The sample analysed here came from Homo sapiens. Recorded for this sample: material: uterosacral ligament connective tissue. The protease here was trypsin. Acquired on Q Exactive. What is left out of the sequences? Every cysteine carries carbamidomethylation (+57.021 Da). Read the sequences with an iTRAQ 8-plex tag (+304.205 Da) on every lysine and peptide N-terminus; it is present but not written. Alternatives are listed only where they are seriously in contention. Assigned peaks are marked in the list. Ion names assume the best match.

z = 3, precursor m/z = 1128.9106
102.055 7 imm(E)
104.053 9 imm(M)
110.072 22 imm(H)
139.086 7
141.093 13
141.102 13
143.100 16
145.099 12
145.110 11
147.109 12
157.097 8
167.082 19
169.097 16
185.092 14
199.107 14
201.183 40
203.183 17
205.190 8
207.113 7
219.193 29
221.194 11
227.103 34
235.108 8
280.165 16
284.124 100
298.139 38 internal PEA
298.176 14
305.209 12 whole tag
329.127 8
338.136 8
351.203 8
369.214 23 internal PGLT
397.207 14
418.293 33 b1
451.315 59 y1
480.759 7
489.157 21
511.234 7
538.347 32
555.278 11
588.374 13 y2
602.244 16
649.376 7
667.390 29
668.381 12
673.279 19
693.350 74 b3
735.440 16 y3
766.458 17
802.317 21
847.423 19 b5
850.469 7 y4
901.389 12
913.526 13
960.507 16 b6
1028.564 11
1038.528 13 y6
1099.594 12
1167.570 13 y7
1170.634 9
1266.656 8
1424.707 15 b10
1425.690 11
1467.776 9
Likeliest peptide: ICDPGLTSFEPEALGNLVEGMDFHK
Est. probability: 0.99
Mods: only the fixed ones | Calculated monoisotopic mass: 3383.6991 Da | Precursor error: +3.2 ppm | Share of listed intensity explained: 34% | Protein: Calcium/calmodulin-dependent protein kinase type II subunit gamma (CAMK2G, Q13555) | Residues: 452-476 | Organism: Homo sapiens | Precursor neutral mass: 3383.710 Da